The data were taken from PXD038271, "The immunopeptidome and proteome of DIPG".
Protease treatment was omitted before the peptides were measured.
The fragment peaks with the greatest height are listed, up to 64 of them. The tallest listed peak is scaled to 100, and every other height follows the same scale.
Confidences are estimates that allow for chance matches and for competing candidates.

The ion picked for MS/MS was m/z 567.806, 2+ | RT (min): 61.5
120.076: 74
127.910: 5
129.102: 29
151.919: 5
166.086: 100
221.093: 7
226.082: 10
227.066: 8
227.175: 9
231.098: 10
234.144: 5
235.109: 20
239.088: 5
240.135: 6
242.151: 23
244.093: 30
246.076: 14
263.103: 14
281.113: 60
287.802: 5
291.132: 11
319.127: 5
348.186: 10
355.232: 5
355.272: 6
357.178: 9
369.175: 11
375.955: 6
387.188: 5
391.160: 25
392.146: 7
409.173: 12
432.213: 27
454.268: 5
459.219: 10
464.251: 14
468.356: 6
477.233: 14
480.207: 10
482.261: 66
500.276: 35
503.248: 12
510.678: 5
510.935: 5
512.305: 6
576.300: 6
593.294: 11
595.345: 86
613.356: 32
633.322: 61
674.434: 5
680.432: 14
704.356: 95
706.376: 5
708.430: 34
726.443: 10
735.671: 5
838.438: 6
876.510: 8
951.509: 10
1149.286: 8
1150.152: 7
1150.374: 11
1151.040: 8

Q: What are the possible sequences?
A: EEKLIIQDF
Match probability: 99%

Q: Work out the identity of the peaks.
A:
166.09 → y1
595.35 → b5-H2O
482.26 → b4-H2O
281.11 → y2
500.28 → b4
708.43 → b6-H2O
613.36 → b5
244.09 → internal-QD
391.16 → y3-H2O
242.15 → internal-IQ
263.10 → y2-H2O
409.17 → y3
369.18 → b3-H2O
726.44 → b6
231.10 → a2
951.51 → b8-H2O
357.18 → internal-IQD
227.18 → internal-LI
876.51 → y7
392.15 → y3-NH3
468.36 → internal-KLII
355.27 → internal-KLI
387.19 → b3
355.23 → internal-IIQ

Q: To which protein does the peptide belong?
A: Receptor-type tyrosine-protein phosphatase zeta (PTPRZ1, P23471), residues 2162 to 2170.